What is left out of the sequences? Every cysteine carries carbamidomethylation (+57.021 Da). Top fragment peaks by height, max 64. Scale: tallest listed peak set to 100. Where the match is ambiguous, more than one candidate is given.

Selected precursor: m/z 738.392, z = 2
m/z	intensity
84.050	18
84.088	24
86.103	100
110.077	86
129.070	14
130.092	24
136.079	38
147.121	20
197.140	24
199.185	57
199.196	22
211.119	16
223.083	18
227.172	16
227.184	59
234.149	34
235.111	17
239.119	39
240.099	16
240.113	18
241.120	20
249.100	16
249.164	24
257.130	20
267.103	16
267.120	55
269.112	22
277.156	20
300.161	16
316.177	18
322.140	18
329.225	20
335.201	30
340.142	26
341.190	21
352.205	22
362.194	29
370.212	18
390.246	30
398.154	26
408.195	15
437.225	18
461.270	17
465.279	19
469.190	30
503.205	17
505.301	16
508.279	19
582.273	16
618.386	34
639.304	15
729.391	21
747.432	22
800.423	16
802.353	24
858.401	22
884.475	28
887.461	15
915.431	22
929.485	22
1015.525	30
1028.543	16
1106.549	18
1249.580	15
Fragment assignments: 199.19 (a2), 227.17 (b2), 234.15 (y2), 300.16 (int ELG), 335.20 (y3), 340.14 (int AMH), 390.25 (b3), 398.15 (int MHE), 461.27 (b4), 469.19 (int AMHE), 503.21 (int YAMH), 505.30 (y5), 508.28 (y9(2+)), 618.39 (y6), 729.39 (b6), 747.43 (y7), 858.40 (b7), 884.48 (y8), 1015.53 (y9), 1028.54 (b9), 1249.58 (y11)
Rank 1: ILYAMHELGLTSK (99%)
Modified residues: none
Monoisotopic mass: 1474.7854 Da
Matched intensity: 32%
Backbone bonds with an ion: 10 of 12
From protein: DNA gyrase subunit A (gyrA, P48370)
Neutral mass: 1474.769 Da
Stretches of unproven order: S12-K13

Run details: Experimental condition: organism: Helicobacter pylori. Proteolytic enzyme: trypsin.